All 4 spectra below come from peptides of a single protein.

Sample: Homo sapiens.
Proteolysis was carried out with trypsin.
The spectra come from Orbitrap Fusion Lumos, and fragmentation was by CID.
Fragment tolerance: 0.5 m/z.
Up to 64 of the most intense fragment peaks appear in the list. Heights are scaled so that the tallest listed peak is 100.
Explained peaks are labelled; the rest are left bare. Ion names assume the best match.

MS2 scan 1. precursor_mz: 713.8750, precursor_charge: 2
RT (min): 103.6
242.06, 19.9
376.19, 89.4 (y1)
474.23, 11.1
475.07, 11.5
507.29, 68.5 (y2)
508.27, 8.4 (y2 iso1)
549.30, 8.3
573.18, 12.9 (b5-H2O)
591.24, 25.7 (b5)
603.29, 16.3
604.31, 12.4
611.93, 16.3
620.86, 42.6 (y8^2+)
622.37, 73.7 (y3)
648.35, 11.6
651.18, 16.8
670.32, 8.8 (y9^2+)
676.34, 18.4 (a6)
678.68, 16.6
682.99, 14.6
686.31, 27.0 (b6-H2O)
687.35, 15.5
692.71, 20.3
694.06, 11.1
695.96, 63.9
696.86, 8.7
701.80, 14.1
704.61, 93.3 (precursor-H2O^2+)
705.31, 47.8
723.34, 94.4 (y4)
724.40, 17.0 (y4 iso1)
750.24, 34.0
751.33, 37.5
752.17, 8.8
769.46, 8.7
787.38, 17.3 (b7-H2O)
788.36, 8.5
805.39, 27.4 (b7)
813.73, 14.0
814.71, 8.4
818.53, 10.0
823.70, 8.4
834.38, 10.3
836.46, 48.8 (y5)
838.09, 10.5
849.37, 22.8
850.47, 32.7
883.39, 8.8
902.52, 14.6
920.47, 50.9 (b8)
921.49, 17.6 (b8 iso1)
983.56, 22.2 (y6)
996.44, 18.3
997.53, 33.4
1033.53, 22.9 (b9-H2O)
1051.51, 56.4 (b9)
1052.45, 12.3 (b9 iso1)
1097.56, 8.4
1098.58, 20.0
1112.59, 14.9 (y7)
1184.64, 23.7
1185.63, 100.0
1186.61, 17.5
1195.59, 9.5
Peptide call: SVQEFLTDMK(+229.16)
Estimated confidence: confident, 99%
Other contenders: nothing close

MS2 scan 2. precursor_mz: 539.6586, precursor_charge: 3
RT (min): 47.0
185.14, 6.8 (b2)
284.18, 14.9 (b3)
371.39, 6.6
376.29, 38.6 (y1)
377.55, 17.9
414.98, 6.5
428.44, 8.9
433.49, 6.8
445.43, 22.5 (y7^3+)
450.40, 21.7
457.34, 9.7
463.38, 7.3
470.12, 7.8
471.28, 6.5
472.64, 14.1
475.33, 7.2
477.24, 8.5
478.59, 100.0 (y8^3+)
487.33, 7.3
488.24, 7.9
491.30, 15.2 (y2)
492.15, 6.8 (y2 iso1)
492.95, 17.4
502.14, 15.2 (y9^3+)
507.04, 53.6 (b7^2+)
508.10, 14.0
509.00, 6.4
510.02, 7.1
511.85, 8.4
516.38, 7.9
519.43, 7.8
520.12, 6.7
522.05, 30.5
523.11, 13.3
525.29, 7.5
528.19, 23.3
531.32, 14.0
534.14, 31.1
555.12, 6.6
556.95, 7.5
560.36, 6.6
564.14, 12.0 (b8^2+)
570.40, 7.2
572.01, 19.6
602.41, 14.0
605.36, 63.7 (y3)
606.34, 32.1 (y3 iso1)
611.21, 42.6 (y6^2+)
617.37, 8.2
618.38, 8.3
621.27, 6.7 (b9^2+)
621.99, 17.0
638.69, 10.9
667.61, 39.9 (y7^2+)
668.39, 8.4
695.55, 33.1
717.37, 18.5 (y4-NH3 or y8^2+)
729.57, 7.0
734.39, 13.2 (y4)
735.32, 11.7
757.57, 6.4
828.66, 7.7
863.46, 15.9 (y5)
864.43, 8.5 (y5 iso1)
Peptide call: LAVLK(+229.16)EENDK(+229.16)
Estimated confidence: confident, 99%
Other contenders: nothing close

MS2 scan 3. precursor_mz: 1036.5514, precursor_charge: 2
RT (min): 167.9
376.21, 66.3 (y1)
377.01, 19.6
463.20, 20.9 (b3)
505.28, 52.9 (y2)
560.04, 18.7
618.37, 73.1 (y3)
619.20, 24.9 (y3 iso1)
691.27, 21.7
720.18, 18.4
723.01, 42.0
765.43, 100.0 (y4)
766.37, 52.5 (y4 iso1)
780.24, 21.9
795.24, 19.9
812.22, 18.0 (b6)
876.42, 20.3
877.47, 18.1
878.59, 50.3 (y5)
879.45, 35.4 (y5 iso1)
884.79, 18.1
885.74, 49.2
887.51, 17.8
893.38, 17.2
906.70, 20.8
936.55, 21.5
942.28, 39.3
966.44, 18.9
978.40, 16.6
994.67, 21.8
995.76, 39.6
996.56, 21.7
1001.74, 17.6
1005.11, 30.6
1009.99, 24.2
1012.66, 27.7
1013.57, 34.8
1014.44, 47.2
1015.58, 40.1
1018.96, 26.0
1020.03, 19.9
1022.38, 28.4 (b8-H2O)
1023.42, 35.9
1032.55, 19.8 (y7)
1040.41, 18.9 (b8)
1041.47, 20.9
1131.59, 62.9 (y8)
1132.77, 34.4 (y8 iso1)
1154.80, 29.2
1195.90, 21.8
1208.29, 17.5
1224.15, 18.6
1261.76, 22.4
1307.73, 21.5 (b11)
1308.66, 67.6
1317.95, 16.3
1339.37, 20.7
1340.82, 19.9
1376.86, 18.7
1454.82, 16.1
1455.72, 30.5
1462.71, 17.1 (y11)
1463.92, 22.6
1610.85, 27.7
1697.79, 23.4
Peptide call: YWLFSDEVPGLFIEK(+229.16)
Estimated confidence: confident, 99%
Other contenders: nothing close

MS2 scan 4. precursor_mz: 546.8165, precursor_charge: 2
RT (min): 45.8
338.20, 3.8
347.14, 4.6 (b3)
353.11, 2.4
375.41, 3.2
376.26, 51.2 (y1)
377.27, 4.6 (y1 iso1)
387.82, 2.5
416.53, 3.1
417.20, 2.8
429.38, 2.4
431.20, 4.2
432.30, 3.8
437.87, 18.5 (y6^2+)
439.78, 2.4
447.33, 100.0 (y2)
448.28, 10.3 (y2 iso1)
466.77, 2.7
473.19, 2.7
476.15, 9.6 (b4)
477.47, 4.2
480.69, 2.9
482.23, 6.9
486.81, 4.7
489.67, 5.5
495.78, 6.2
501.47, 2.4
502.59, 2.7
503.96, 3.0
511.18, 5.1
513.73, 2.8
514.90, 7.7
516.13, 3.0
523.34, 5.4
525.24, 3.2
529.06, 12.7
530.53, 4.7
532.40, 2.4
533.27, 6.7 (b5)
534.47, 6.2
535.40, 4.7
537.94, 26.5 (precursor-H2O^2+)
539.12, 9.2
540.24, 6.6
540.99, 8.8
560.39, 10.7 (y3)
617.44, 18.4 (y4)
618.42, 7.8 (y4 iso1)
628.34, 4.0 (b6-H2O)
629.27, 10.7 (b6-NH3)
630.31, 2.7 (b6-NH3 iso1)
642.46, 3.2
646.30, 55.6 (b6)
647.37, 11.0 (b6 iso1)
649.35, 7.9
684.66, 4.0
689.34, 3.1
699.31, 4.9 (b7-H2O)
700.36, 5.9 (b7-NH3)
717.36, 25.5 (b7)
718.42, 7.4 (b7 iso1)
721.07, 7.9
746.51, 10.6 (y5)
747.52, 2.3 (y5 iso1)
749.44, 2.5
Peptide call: AFQEGIAK(+229.16)
Estimated confidence: confident, 99%
Other contenders: nothing close

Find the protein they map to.
Tyrosine-protein kinase BAZ1B (BAZ1B, Q9UIG0).

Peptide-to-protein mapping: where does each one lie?
LAVLKEENDK (781-790), AFQEGIAK (886-893), YWLFSDEVPGLFIEK (912-926), SVQEFLTDMK (1400-1409).

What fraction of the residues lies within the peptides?
In residues: 43 of 1483, or 3%.